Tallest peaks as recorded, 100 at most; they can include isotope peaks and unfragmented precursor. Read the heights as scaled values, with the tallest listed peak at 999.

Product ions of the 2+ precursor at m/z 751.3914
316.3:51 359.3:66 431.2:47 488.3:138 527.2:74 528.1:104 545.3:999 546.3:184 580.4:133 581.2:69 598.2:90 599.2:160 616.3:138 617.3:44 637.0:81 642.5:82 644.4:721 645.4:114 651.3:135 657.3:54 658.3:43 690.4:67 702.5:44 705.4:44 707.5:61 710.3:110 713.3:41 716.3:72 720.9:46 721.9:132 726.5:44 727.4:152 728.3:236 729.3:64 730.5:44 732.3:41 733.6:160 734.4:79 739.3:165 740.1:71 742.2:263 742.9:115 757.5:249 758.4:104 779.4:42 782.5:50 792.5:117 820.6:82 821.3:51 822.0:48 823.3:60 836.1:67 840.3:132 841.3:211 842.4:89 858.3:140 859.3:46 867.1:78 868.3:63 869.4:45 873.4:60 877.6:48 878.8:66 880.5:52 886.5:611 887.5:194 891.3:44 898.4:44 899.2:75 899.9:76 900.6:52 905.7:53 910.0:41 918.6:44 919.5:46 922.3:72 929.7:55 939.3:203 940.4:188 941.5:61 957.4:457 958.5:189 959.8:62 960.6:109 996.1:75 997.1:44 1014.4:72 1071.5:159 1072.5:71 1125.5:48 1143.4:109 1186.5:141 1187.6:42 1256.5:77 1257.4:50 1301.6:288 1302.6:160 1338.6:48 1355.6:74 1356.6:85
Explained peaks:
359.3 y3
488.3 y4
545.3 y5
644.4 y6
757.5 y7
886.5 y8
1071.5 y10
1186.5 y11
1301.6 y12
651.3 y12++
316.3 b3
431.2 b4
616.3 b6
858.3 b8
1014.4 b10
1143.4 b11
1256.5 b12
1355.6 b13
642.5 y12-H2O++
527.2 b5-H2O
528.1 b5-NH3
598.2 b6-H2O
599.2 b6-NH3
728.3 b7-NH3
840.3 b8-H2O
841.3 b8-NH3
939.3 b9-H2O
1125.5 b11-H2O
1338.6 b13-NH3
957.4 y9 or b9
742.2 parent-H2O++
546.3 y5 iso1
617.3 b6 iso1
645.4 y6 iso1
729.3 b7-NH3 iso1
758.4 y7 iso1
842.4 b8-NH3 iso1
859.3 b8 iso1
887.5 y8 iso1
1072.5 y10 iso1
1187.6 y11 iso1
1257.4 b12 iso1
1302.6 y12 iso1
Peptide call: SLDDNAEIVGEIVK
Confidence in the match: 0.99
Error: +0.7 ppm | Explained intensity: 64% | Bond coverage: 11 of 13 | Neutral mass: 1500.768 Da | Order not fixed by the main ion series: S1-L2, N5-A6

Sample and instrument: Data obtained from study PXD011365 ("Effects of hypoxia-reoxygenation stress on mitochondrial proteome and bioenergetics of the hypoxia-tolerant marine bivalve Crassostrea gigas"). In terms of species, the sample is from Magallana gigas. Experimental condition: material: gill mitochondria; extract: phosphoprotein-enriched mitochondrial proteins. Digestion: trypsin. The fragment scans are low resolution (about ±0.5 m/z).